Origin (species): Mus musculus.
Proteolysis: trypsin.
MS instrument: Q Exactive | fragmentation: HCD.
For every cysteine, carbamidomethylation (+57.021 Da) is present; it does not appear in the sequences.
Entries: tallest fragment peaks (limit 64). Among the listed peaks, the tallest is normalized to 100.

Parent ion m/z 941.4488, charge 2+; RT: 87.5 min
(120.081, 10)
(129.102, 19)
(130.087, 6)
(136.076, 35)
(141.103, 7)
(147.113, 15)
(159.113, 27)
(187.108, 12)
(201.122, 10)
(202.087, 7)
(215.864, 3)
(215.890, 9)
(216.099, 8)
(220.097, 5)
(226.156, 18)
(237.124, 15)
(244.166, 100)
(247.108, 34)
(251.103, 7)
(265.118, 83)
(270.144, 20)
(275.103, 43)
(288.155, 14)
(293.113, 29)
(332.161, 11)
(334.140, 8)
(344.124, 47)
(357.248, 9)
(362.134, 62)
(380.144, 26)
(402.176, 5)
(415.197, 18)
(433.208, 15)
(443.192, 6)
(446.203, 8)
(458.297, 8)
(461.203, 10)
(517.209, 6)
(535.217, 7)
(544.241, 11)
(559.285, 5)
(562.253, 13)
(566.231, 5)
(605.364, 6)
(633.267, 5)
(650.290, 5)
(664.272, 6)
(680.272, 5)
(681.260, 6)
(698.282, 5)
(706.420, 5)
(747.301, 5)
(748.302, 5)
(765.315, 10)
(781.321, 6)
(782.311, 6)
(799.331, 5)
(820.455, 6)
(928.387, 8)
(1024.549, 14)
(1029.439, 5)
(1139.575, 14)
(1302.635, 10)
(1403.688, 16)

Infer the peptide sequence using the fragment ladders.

The precursor m/z of 941.4488 at charge 2+ translates to a neutral mass of 1880.883 Da.

y series, C-terminal residue first, counted from water plus a proton (19.018):
y1 147.113: +128.095 = K
y2 244.166: +97.053 = P
y3 357.248: +113.082 = L/I
y4 458.297: +101.049 = T
y5 605.364: +147.067 = F
y6 706.420: +101.056 = T
y7 820.455: +114.035 = N
y9 1024.549: +204.094 = a gap that could be F + G
y10 1139.575: +115.026 = D
y11 1302.635: +163.060 = Y
y12 1403.688: +101.053 = T
How far from the last y ion to MH+? 478.20 = a stretch that the mass alone does not identify

Reading the b ions from the N-terminus, with a proton (1.007) as the start:
b2 293.113: +292.106 = a gap that could be E + Y
b3 380.144: +87.031 = S

b 380.144 plus y 1403.688 differs from the neutral mass plus two protons by 99.07 = V

That gives (292.106 Da)SVTYD(204.094 Da)NTFTLPK; these steps do not settle the rest. L stands for leucine or isoleucine, which have the same mass.

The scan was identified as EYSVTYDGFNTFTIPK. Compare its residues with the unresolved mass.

EY accounts for the 292.106 gap (calc. 292.106).
GF accounts for the 204.094 gap (calc. 204.090).
The peptide's calculated mass is 1880.883 Da.

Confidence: very high
Ion assignments:
147.11 → y1
244.17 → y2
357.25 → y3
458.30 → y4
605.36 → y5
706.42 → y6
820.46 → y7
1024.55 → y9
1139.58 → y10
1302.64 → y11
1403.69 → y12
293.11 → b2
380.14 → b3
129.10 → y1-H2O
130.09 → y1-NH3
226.16 → y2-H2O
275.10 → b2-H2O
362.13 → b3-H2O
461.20 → b4-H2O
562.25 → b5-H2O
265.12 → a2
159.11 → int SV-CO
187.11 → int SV
201.12 → int VT
216.10 → int NT
251.10 → int YS
270.14 → int SVT-H2O
288.16 → int SVT
120.08 → immonium F
136.08 → immonium Y